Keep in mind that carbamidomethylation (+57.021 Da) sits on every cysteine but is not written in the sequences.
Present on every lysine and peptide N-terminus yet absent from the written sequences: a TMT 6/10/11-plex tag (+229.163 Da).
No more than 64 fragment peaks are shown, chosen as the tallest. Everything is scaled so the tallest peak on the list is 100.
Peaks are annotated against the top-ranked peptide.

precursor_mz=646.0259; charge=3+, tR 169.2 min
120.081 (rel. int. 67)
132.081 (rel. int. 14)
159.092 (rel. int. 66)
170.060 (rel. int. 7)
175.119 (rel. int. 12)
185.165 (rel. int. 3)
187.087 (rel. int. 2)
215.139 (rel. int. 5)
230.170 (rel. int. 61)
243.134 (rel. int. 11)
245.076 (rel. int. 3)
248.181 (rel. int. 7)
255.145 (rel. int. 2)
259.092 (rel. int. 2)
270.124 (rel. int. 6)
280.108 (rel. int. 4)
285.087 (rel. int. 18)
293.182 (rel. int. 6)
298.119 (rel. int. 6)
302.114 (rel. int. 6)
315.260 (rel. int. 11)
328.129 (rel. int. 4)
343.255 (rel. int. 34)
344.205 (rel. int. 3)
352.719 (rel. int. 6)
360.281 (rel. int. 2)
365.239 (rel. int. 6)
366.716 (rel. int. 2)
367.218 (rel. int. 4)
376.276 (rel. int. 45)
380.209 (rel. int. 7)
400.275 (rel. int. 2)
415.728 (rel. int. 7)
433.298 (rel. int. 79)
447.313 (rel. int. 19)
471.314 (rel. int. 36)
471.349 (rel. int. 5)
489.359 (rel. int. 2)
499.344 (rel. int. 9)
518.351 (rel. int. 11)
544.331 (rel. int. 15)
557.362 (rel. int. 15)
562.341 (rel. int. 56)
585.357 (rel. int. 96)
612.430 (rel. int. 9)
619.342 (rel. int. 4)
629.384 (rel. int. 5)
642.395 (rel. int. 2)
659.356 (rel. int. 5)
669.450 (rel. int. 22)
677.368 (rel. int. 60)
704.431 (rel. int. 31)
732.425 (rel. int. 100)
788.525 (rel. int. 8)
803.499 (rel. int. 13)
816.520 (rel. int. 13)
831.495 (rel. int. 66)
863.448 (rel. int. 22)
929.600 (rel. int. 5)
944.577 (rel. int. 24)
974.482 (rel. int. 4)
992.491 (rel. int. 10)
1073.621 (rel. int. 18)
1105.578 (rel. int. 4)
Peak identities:
y1 376.276
y2 433.298
y3 562.341
y4 677.368
y5 863.448
y6 992.491
y7 1105.578
b1 343.255
b2 471.314
b3 585.357
b4 732.425
b5 831.495
b6 944.577
b7 1073.621
y3-H2O 544.331
y4-H2O 659.356
y6-H2O 974.482
a1 315.260
a3 557.362
a4 704.431
a5 803.499
internal LE-CO 215.139
internal LE 243.134
internal DE 245.076
internal WD 302.114
F immonium 120.081
W immonium 159.092
cleaved tag 230.170
Suggested sequence: IQNFVLEWDEGK, confident
Formula: C84[13C]8H140N18[15N]2O25; Theoretical neutral mass: 1935.0508 Da; Explained intensity: 79%; Cleavages seen: 11 of 11; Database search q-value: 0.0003; Protein: Fibronectin type-III domain-containing protein 3A (FNDC3A, Q9Y2H6); Location: 401-412; Order not shown by the fragments: none

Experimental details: The sample originates from Homo sapiens. Conditions of this sample: material: lung tissue; clinical group: never-smoker lung adenocarcinoma without EGFR or ALK alteration; extract: tryptic peptides, high-pH reversed-phase fraction, global proteome; fraction: 5. Digestion of the proteins employed trypsin. MS2 spectra: HCD, acquired on Q Exactive.